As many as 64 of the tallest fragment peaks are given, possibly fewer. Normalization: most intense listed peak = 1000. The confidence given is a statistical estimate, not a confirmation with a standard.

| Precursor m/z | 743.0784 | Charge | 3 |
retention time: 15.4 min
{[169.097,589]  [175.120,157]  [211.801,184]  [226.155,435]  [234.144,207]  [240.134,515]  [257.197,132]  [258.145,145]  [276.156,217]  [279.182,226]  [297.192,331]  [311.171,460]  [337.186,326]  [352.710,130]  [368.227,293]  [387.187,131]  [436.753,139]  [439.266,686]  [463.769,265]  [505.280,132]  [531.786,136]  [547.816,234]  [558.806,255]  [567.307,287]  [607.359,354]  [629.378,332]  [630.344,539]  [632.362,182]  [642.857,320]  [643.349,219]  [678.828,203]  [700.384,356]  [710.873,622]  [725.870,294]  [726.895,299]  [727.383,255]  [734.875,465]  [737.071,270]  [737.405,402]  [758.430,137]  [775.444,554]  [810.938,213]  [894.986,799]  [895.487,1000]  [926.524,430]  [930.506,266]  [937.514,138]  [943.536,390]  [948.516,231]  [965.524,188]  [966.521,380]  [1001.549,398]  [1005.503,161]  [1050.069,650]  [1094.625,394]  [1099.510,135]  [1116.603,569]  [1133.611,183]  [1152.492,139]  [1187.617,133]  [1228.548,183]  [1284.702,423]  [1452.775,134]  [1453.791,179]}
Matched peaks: nothing assigned
Candidate: no peptide assigned
Measured neutral mass: 2226.213 Da

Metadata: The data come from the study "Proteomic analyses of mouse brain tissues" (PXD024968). Biological source: Mus musculus. The study examines brain proteome changes in a creatine transporter (Slc6a8) knockout mouse model of creatine transporter deficiency and the effect of intranasal dodecyl creatine ester treatment. Label-free proteomics was done on cortex, hippocampus, cerebellum, brain stem and muscle from wild-type, vehicle-treated knockout and treated knockout mice (8 per group). This run set holds vehicle-treated knockout and wild-type mice. Digested with trypsin. Instrument used: Q Exactive HF. Fragmentation used: HCD.